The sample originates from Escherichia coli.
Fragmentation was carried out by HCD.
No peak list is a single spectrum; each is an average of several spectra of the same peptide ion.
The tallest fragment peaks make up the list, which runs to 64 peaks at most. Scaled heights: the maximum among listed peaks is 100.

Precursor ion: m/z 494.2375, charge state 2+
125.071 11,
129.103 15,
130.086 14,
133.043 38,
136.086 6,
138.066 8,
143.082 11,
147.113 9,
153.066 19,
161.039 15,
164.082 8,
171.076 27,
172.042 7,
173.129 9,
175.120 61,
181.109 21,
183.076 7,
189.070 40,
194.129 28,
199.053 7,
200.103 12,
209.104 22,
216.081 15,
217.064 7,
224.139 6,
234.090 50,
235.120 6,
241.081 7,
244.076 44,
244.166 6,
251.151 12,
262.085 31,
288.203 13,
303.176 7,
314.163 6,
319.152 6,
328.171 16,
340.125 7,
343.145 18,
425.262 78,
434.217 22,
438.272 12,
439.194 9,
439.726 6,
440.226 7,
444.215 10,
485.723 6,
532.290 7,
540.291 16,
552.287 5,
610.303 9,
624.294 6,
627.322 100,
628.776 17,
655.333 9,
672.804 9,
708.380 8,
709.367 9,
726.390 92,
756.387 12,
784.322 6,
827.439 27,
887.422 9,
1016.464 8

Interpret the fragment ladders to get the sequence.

From precursor m/z 494.2375 and charge 2+, the neutral mass comes to 986.460 Da.

From the C-terminus, the y series, with water plus one proton (19.018) as its origin:
y1 175.120: +156.102 = R
y2 288.203: +113.083 = L/I
y3 425.262: +137.059 = H
y4 540.291: +115.029 = D
y5 627.322: +87.031 = S
y6 726.390: +99.068 = V
y7 827.439: +101.049 = T
Final y -> MH+: 160.03 = a gap that may be C + G (this step gives no order)

So far the sequence reads (160.03 Da)TVSDHLR, with masses in place of the unread parts. Read L as L or I.

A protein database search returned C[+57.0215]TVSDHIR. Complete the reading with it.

160.03: C[+57.0215], 160.031 by calculation
Peptide mass: 986.460 Da (calculated).

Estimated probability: 0.99
What each peak is:
- y(1), 175.12
- y(2), 288.20
- y(3), 425.26
- y(4), 540.29
- y(5), 627.32
- y(5)(2+), 314.16
- y(6), 726.39
- y(7), 827.44
- b(2), 262.09
- y(5)-NH3, 610.30
- y(6)-H2O, 708.38
- y(6)-NH3, 709.37
- b(2)-H2O, 244.08
- b(3)-H2O, 343.15
- a(1), 133.04
- a(2), 234.09
- precursor-NH3(2+), 485.72
- internal HI, 251.15
- internal SDH, 340.13
- internal VSDH, 439.19